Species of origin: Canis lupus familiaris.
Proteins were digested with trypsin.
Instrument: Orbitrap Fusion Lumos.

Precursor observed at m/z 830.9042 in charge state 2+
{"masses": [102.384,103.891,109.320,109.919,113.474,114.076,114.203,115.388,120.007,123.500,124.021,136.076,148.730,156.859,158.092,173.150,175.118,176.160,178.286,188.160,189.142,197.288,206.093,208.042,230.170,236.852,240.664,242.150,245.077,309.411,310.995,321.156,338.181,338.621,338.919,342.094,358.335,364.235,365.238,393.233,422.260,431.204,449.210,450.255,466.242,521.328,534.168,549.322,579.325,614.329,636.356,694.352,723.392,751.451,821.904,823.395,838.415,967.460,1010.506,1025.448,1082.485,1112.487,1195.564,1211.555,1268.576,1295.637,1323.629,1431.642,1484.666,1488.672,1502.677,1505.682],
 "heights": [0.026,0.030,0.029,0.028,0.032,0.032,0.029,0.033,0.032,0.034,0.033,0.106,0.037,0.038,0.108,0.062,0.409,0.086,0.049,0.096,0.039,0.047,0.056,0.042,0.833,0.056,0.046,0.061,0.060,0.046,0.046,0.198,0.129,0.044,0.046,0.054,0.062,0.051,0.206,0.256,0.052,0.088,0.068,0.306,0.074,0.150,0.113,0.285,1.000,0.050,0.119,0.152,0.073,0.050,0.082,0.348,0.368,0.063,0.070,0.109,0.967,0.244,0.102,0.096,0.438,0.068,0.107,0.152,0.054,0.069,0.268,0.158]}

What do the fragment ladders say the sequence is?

Precursor record: m/z 830.9042 | charge 2+ | neutral mass 1659.794 Da.

y series read C-terminus first; origin at water plus a proton (19.018):
y1 175.118: +156.100 = R
y2 338.181: +163.063 = Y
y3 466.242: +128.061 = Q
y4 579.325: +113.083 = L/I
y5 694.352: +115.027 = D
y6 823.395: +129.043 = E
y8 1025.448: +202.053 = tentatively D + S, order unknown
y9 1112.487: +87.039 = S
y10 1211.555: +99.068 = V
y11 1268.576: +57.021 = G
Between the last y ion and the whole peptide (MH+): 392.23 = Y with the terminal +229.16

For the b series, read from the N-terminus and start from a proton (1.007):
b1 393.233: +392.226 = Y with the terminal +229.16
b2 450.255: +57.022 = G
b3 549.322: +99.067 = V
b4 636.356: +87.034 = S
b5 723.392: +87.036 = S
b6 838.415: +115.023 = D
b7 967.460: +129.045 = E
b8 1082.485: +115.025 = D
b9 1195.564: +113.079 = L/I
b10 1323.629: +128.065 = Q
What remains between the final b ion and the whole peptide (MH+, less water)? 319.16 = tentatively R + Y, order unknown

We match the spectrum to (tmt)-YGVSSDEDIQYR, calculated mass 1659.794 Da. The masses do not tell L from I, so that choice is not read from the ladders.

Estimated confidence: 0.99
Ion assignments:
579.325,y4
1082.485,b8
230.170,intact tag
1268.576,y11
175.118,y1
838.415,b6
823.395,y6
450.255,b2
549.322,b3
393.233,b1
1112.487,y9
365.238,a1
321.156,y2-NH3
694.352,y5
521.328,a3
338.181,y2
636.356,b4
1025.448,y8
158.092,y1-NH3
1323.629,b10
136.076,Y immonium
1195.564,b9
1211.555,y10
821.904,precursor-H2O++
466.242,y3
723.392,b5
1295.637,a10
449.210,y3-NH3
967.460,b7
242.150,internal IQ
245.077,internal DE
422.260,a2